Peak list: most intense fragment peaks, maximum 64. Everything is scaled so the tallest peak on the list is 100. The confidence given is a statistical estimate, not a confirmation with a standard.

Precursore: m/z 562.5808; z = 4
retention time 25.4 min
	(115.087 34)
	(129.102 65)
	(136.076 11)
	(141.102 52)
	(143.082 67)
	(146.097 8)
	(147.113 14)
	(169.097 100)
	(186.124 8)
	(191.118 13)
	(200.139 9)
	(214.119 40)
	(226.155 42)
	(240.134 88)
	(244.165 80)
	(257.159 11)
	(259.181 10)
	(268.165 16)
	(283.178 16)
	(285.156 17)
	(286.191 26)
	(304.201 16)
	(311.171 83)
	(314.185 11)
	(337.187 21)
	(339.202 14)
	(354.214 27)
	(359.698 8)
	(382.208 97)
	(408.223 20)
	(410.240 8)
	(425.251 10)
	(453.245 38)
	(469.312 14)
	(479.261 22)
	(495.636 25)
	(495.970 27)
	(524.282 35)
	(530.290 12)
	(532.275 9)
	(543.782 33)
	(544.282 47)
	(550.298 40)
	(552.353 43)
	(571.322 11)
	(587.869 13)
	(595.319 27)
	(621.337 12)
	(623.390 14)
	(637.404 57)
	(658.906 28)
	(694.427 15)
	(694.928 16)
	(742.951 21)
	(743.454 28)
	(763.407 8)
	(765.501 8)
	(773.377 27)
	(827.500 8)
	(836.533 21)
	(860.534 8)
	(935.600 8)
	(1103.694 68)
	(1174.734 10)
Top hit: AAAPAAAAPAPAAAAPAVAKPAPKPK (99%)
Modifications: none | Molecular formula: C103H171N29O27 | Monoisotopic mass: 2246.2899 Da | Error: +1.9 ppm | Matched intensity: 82% | Cleavages seen: 20 of 25 | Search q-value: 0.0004 | Taxon: Drosophila melanogaster | Observed mass: 2246.294 Da | Residues whose order the peaks leave open: P9-A10, P16-A17, P21-A22, P23-K24
Identified fragments: y1 (147.113) | y2 (244.165) | y4 (469.312) | y6 (637.404) | y7 (765.501) | y8 (836.533) | y9 (935.600) | y11 (1103.694) | y11(2+) (552.353) | y12 (1174.734) | y12(2+) (587.869) | y13(2+) (623.390) | y14(2+) (658.906) | y15(2+) (694.427) | y16(2+) (742.951) | y16(3+) (495.636) | b2 (143.082) | b3 (214.119) | b4 (311.171) | b5 (382.208) | b6 (453.245) | b7 (524.282) | b8 (595.319) | b10 (763.407) | y1-H2O (129.102) | y2-H2O (226.155) | a2 (115.087) | a3 (186.124) | a4 (283.178) | a5 (354.214) | a6 (425.251) | AP-CO internal (141.102) | AP internal (169.097) | AK internal (200.139) | AAP internal (240.134) | PAV internal (268.165) | AAAA internal (285.156) | APAP internal (337.187) | APAV internal (339.202) | PAPAA internal (408.223) | PAAAAP internal (479.261) | y16(3+) M+1 (495.970) | y15(2+) M+1 (694.928) | y16(2+) M+1 (743.454)

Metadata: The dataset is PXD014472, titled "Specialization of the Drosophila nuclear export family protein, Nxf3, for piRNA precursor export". The material is from Drosophila melanogaster. The study asks how piRNA precursors from dual-strand clusters in Drosophila ovaries are exported from the nucleus, and identifies Bootlegger and Nxf3 as required factors. Nxf3 was immunoprecipitated from wild-type ovaries and its co-purifying proteins were identified by mass spectrometry. Recorded for this sample: strain: w1118; material: ovary; genotype: wild type (control); time: 3-5 days old; treatment: Nxf3 immunoprecipitation; extract: anti-Nxf3 immunoprecipitate, on-bead trypsin digest. Proteins were cut into peptides with trypsin. How were the spectra acquired? On Q Exactive HF, using HCD.